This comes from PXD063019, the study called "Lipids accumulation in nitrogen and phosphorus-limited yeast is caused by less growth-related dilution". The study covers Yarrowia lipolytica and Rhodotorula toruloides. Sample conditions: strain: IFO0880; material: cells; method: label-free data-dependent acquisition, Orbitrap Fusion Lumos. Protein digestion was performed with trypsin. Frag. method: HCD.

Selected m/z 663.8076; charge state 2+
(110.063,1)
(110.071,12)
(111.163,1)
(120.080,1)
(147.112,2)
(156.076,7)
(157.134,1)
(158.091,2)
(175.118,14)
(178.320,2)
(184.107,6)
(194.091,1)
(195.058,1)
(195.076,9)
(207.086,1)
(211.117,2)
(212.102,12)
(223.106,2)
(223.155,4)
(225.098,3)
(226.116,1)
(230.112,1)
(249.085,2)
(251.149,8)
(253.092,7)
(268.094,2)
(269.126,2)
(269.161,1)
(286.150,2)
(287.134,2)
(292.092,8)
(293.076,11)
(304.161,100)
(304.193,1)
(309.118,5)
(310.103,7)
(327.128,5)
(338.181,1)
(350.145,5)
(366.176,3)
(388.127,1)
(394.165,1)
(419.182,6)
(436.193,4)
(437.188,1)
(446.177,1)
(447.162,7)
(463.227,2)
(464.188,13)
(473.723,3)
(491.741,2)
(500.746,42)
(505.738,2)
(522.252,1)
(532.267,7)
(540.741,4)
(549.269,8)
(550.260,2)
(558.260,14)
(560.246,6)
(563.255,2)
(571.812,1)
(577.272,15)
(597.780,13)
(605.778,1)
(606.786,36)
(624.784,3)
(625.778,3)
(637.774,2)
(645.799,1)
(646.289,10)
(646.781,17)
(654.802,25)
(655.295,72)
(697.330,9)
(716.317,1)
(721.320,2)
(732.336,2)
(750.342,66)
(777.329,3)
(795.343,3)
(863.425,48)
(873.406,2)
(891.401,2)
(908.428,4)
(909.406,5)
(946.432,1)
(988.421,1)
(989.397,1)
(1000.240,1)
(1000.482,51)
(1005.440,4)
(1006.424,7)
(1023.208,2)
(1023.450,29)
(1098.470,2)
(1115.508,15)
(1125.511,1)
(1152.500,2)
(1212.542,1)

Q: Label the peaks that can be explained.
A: 304.16 is y2; 655.30 is precursor-NH3++; 750.34 is y6; 1000.48 is y8; 863.43 is y7; 500.75 is y8++; 606.79 is y10++; 1023.45 is b9; 654.80 is precursor-H2O++; 1115.51 is y9; 577.27 is b5; 558.26 is y9++; 175.12 is y1; 597.78 is y10-H2O++; 464.19 is b4; 110.07 is Imm-H; 212.10 is b2; 646.29 is b6-H2O; 195.08 is b2-NH3; 251.15 is internal-HL; 447.16 is b4-NH3; 253.09 is internal-DH; 310.10 is b3-NH3; 1006.42 is b9-NH3; 532.27 is y4; 560.25 is b5-NH3; 184.11 is a2; 309.12 is b3-H2O; 350.15 is internal-PDH; 327.13 is b3; 436.19 is a4; 1005.44 is b9-H2O; 223.16 is internal-HL-CO; 908.43 is b8; 795.34 is b7; 777.33 is b7-H2O; 225.10 is internal-DH-CO; 366.18 is internal-DHL; 287.13 is y2-NH3; 891.40 is b8-NH3; 463.23 is internal-PDHL; 491.74 is y8-H2O++; 1152.50 is b10; 286.15 is y2-H2O; 550.26 is internal-PDHLS; 158.09 is y1-NH3; 732.34 is y6-H2O; 446.18 is b4-H2O; 194.09 is b2-H2O; 338.18 is internal-HLS

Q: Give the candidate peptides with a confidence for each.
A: NPDHLSMLDER
Confidence: firm